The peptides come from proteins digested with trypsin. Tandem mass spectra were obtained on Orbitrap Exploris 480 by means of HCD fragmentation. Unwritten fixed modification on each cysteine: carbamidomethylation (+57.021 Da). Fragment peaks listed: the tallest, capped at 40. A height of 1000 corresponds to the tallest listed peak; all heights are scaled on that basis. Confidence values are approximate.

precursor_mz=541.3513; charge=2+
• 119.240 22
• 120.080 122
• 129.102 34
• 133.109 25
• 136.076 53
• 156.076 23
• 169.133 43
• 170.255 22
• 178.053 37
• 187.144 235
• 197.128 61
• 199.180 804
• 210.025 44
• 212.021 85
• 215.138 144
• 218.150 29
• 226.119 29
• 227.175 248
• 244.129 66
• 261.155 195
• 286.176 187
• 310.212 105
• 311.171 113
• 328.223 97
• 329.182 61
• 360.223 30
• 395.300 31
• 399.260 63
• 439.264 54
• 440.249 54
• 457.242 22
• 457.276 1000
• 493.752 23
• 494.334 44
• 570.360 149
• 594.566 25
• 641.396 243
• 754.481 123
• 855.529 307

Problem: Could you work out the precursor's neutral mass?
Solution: The expression (m/z − 1.00728) × 2 evaluates to 1080.688 Da.

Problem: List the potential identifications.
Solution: LITLAIPVNK
Match probability: 99%

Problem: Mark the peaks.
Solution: 129.102 = y1-H2O; 169.133 = PV-CO internal; 187.144 = IT-CO internal; 197.128 = PV internal; 199.180 = a2; 215.138 = IT internal; 227.175 = b2; 244.129 = y2-NH3; 261.155 = y2; 286.176 = TLA internal; 310.212 = b3-H2O; 311.171 = PVN internal; 328.223 = b3; 360.223 = y3; 399.260 = ITLA internal; 439.264 = y4-H2O; 440.249 = y4-NH3; 457.276 = y4; 494.334 = b5-H2O; 570.360 = y5; 641.396 = y6; 754.481 = y7; 855.529 = y8

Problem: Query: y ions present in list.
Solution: y2, y3, y4, y5, y6, y7 and y8.

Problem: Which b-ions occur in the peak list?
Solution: b2 and b3.

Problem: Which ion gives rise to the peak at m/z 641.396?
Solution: Assignment for m/z 641.396: y6, i.e. the last 6 residues (AIPVNK), charge 1+.